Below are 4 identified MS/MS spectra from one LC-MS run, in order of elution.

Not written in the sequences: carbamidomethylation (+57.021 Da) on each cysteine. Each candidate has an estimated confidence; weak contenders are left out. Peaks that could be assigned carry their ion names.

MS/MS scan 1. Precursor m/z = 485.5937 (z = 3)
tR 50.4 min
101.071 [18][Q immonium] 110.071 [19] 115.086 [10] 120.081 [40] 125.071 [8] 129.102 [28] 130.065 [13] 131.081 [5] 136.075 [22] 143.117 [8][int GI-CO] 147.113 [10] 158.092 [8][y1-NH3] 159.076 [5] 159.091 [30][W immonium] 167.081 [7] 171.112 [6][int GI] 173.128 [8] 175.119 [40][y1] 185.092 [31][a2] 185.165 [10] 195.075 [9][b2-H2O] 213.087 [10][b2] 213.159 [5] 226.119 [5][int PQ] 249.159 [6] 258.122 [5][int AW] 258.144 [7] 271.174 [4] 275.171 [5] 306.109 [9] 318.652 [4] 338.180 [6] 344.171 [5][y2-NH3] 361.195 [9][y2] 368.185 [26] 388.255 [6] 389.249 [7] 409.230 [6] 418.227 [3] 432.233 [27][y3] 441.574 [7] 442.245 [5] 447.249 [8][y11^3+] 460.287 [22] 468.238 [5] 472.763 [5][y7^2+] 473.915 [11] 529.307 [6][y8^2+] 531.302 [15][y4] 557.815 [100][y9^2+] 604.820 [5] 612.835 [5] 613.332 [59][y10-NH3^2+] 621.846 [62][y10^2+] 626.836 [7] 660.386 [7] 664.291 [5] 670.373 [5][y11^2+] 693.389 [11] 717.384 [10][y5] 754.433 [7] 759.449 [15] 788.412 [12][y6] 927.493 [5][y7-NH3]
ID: DPQGIRAWVAWR
Match confidence: 0.99

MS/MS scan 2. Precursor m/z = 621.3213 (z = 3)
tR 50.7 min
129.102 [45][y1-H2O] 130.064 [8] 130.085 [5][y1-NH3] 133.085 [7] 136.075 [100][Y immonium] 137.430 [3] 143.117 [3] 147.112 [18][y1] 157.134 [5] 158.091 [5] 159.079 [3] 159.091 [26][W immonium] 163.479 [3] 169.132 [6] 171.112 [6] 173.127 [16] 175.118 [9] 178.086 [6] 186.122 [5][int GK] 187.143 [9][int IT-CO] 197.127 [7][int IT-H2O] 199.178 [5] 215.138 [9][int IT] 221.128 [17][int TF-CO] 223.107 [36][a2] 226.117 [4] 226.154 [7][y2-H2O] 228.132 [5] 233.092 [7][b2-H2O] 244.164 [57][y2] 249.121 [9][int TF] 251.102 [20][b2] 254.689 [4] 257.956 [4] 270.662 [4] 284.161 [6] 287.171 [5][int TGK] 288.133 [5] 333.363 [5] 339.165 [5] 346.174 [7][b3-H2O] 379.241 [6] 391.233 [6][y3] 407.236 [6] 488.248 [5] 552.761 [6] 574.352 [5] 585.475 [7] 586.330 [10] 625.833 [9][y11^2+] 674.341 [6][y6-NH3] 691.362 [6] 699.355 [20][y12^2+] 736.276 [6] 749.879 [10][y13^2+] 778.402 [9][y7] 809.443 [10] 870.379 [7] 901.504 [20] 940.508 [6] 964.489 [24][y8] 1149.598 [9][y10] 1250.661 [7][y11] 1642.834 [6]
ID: YSITFTGKWSQTAFPK
Match confidence: 0.99

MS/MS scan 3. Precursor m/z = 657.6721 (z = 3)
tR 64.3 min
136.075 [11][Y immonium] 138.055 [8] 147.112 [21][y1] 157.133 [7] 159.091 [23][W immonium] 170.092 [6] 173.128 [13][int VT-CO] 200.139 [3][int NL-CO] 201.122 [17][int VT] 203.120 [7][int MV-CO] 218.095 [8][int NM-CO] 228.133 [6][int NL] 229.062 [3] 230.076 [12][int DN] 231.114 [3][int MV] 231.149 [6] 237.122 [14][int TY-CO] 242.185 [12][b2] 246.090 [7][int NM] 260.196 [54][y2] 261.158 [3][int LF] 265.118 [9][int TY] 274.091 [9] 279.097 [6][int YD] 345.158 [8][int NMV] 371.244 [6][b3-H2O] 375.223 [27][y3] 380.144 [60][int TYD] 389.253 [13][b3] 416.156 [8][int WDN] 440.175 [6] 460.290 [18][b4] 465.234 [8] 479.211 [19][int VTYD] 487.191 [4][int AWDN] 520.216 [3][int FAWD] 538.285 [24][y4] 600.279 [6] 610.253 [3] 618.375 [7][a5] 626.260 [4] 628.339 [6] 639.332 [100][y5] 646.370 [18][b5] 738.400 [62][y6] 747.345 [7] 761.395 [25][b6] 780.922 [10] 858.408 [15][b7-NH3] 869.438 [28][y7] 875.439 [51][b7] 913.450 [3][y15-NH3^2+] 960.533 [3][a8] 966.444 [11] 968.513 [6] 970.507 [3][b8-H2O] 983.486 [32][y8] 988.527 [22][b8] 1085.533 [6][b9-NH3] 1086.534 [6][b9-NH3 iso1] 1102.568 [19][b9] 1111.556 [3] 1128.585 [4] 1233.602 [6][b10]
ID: KLFAWDNLNMVTYDIK
Match confidence: 0.99

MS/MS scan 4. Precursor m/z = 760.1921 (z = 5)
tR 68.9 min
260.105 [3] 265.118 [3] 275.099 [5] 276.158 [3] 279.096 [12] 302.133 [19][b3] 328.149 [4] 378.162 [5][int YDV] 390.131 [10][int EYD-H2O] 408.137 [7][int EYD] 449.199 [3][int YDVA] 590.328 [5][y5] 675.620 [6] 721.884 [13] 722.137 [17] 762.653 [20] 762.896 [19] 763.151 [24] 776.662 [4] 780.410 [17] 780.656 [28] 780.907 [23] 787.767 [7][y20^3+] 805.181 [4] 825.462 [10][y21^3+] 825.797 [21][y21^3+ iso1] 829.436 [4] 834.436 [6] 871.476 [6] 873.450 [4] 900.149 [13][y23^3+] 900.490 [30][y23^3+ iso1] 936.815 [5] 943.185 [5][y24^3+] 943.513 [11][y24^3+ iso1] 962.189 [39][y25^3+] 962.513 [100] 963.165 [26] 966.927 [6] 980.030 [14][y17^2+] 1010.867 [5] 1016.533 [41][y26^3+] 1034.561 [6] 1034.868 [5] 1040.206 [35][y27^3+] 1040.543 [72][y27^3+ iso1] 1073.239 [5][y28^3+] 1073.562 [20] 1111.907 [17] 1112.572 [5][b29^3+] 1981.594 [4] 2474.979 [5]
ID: TAEYDVAYGESHLFRVPSYQALLRGVFHQTVSR
Match confidence: 0.90

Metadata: Sample organism: Homo sapiens. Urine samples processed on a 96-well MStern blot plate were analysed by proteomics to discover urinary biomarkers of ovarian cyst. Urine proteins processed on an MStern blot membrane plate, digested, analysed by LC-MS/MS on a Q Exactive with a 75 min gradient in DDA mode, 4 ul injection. The sample: material: urine; method: MStern blot, Q Exactive, 75 min gradient, DDA. The digest was prepared with trypsin. Note that fragmentation was by HCD.